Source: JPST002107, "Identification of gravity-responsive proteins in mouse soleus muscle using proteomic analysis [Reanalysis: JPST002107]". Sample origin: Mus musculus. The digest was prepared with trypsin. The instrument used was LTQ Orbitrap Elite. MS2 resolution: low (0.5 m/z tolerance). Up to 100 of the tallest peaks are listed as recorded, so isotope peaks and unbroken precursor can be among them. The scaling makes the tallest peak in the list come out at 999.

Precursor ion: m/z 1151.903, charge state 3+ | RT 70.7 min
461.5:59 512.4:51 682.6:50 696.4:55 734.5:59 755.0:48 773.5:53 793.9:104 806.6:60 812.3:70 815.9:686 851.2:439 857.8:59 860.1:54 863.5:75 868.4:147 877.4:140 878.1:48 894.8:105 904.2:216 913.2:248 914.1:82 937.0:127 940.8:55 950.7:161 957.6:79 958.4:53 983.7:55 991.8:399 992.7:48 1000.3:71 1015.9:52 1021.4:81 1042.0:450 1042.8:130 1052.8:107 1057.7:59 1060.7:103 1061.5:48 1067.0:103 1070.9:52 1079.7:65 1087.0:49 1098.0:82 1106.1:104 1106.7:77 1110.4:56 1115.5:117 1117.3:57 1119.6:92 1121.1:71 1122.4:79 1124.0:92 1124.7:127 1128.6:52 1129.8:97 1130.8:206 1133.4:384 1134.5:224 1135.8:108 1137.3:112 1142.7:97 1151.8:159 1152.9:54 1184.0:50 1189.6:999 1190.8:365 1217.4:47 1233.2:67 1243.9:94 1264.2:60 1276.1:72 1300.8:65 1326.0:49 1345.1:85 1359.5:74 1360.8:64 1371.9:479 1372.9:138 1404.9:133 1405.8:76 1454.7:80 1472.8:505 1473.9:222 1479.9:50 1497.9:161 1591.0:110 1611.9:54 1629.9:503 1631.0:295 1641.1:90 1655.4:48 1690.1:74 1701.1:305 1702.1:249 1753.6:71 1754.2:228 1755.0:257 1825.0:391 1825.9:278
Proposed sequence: FFNEVFRDSTQTPAIAPQSQPAATDSSVSVQK (very likely)
Modified residues: none
Matched intensity: 64%
Bond coverage: 14 of 31
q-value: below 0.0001
Source protein: Carnitine O-palmitoyltransferase 2, mitochondrial (Cpt2, P52825)
Order not shown by the fragments: F1-R7, D8-S9, P13-A14, P17-Q18, S19-Q20, P21-A22, T24-D25, S26-V28, S29-K32
Peak annotations: y4 461.5 | y7 734.5 | y16 2+ 815.9 | y17 2+ 851.2 | b16-H2O 2+ 904.2 | b16 2+ 913.2 | b7 940.8 | y9 950.7 | y20 2+ 991.8 | y10 1021.4 | y21 2+ 1042.0 | y22 2+ 1106.1 | b20 2+ 1133.4 | b9 1142.7 | y12 1189.6 | y12 iso1 1190.8 | b22 2+ 1217.4 | b10 or b23-H2O 2+ 1243.9 | y13-NH3 1300.8 | b25 2+ 1360.8 | b11 1371.9 | b11 iso1 1372.9 | y14 1404.9 | y14 iso1 1405.8 | b12 1472.8 | b12 iso1 1473.9 | y16-H2O 1611.9 | y16 1629.9 | y16 iso1 1631.0 | b14 1641.1 | y17 1701.1 | y17 iso1 1702.1 | b15 1754.2 | b15 iso1 1755.0 | b16 1825.0 | b16 iso1 1825.9